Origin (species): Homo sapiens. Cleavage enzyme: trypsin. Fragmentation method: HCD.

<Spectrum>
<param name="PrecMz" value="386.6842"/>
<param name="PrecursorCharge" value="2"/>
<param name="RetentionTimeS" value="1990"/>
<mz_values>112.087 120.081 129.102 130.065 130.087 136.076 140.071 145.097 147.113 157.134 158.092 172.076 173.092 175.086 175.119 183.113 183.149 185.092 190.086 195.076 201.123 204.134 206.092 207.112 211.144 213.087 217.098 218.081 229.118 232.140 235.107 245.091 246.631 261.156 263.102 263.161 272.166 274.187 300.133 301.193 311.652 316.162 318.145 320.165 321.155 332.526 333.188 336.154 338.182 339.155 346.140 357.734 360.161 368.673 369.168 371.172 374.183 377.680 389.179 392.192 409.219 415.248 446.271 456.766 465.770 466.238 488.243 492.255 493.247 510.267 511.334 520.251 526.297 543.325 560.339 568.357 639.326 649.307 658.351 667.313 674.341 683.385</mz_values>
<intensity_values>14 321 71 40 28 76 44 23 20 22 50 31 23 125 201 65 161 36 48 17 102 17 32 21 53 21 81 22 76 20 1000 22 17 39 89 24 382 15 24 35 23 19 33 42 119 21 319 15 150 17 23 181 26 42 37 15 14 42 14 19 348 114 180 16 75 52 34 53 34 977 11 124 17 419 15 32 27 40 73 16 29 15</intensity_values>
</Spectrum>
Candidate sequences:
1. DFTAYR (prob. 0.90)
Elemental formula: C35H49N9O11
Monoisotopic mass: 771.3552 Da
Precursor mass error: -1.7 ppm
Explained intensity: 49%
Species: Homo sapiens
Observed mass: 771.354 Da
Peak identities: 235.107 a2; 510.267 y4; 409.219 y3; 120.081 imm F; 175.119 y1; 338.182 y2; 321.155 y2-NH3; 263.102 b2; 136.076 imm Y; 492.255 y4-H2O; 158.092 y1-NH3; 377.680 precursor-H2O(2+); 320.165 y5-H2O(2+); 639.326 y5-H2O; 346.140 b3-H2O; 173.092 int TA; 145.097 int TA-CO; 245.091 b2-H2O; 392.192 y3-NH3; 246.631 y4-H2O(2+); 336.154 a3; 112.087 imm R-NH3